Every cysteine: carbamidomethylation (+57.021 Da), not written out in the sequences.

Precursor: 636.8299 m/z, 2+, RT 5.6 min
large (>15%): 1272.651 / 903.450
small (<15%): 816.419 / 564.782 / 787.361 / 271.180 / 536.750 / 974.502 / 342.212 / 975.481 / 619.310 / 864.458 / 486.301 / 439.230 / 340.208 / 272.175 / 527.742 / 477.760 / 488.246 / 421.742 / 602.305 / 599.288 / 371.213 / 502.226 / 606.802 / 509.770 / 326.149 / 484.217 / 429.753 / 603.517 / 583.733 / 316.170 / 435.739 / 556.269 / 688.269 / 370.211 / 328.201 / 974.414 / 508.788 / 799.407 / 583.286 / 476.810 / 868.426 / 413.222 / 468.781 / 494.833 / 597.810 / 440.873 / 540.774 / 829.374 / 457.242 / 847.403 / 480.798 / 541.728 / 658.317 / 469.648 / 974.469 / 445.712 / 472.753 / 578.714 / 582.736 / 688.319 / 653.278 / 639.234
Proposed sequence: AAGVASGSGEPNKK
Match probability: 0.90
Other possibilities: nothing close
Modifications: none | Elemental formula: C52H89N17O20 | Matched intensity: 56% | Backbone bonds with an ion: 5 of 13 | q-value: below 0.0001 | Source protein: Large ribosomal subunit protein uL11 (rplK, B2UQY6) | Species: Akkermansia muciniphila | Neutral mass: 1271.645 Da | Order taken from the database: A1-V4, G7-G9, P11-K14
Explained peaks: 342.21 is a5; 370.21 is b5; 439.23 is b6-18; 457.24 is b6; 486.30 is y4; 583.29 is b8-18; 658.32 is b9; 787.36 is b10; 799.41 is y8-17; 816.42 is y8; 903.45 is y9; 974.50 is y10; 1272.65 is precursor

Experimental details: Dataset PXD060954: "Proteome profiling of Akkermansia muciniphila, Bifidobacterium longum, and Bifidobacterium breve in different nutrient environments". In terms of species, the sample is from Akkermansia muciniphila ATCC BAA-835. The sample: strain: ATCC BAA-835; treatment: monoculture; medium: BHI base medium; material: cell pellet; time: 24 h. Proteins were proteolysed with trypsin. The instrument used was timsTOF Pro.